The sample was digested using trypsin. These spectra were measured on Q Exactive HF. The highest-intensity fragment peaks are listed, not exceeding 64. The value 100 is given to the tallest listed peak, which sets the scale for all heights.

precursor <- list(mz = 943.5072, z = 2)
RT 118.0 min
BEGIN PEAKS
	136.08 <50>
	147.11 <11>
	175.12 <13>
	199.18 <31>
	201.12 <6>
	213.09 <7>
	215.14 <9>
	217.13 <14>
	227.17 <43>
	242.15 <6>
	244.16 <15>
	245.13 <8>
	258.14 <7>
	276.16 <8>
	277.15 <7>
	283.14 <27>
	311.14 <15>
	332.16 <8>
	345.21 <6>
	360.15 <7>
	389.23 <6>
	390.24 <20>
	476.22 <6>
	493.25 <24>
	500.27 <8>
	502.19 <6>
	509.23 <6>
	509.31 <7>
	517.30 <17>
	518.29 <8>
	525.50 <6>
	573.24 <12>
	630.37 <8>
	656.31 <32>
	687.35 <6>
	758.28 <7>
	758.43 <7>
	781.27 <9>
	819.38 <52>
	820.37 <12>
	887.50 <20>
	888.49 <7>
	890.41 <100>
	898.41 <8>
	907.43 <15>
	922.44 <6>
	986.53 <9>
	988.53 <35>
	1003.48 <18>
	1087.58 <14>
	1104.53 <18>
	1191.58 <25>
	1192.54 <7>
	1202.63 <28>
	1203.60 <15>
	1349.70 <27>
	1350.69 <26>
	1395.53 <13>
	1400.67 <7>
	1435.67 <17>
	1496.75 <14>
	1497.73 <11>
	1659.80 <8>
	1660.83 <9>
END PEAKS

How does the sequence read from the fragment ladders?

The 2+ precursor ion, m/z 943.5072, has neutral mass 1885.000 Da.

Beginning at water plus a proton (19.018), read the y ions from the C-terminus:
y1 147.11: +128.09 = K
y2 276.16: +129.05 = E
y3 389.23: +113.07 = L/I
y4 517.30: +128.07 = Q
y5 630.37: +113.07 = L/I
y6 758.43: +128.06 = Q
y8 988.53: +230.10 = a gap, perhaps E + T, or M + V
y10 1202.63: +214.10 = a gap, perhaps D + V
y11 1349.70: +147.07 = F
y12 1496.75: +147.05 = F
y13 1659.80: +163.05 = Y
Delta mass, final y ion to intact peptide (MH+): 226.21 = an unresolved gap

b series, read from the N-terminus, starting from a proton (1.007):
b2 227.17: +226.16 = tentatively L/I + L/I
b3 390.24: +163.07 = Y

These steps get as far as <226.16>YFF<214.10><230.10>QLQLEK, leaving the gaps open. L is written for L/I.

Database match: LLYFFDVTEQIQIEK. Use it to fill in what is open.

226.16 = LL (calculated 226.168)
214.10 = DV (calculated 214.095)
230.10 = TE (calculated 230.090)
Calculated mass 1884.987 Da; observed 1885.000 Da.

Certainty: probable, 90%
Matched peaks:
m/z 136.08: imm Y
m/z 147.11: y1
m/z 199.18: a2
m/z 227.17: b2
m/z 258.14: y2-18
m/z 276.16: y2
m/z 389.23: y3
m/z 390.24: b3
m/z 500.27: y4-17
m/z 509.23: internal FFDV
m/z 517.30: y4
m/z 630.37: y5
m/z 758.43: y6
m/z 887.50: y7
m/z 988.53: y8
m/z 1087.58: y9
m/z 1202.63: y10
m/z 1349.70: y11
m/z 1496.75: y12
m/z 1497.73: b12
m/z 1659.80: y13
Probably co-isolated: NGENSIC[+57.0215]FTAGEDPFSTIAYYGFNR [z=3] - y1 175.12, y4 493.25, b5 502.19, y5 656.31, y6 819.38, y7 890.41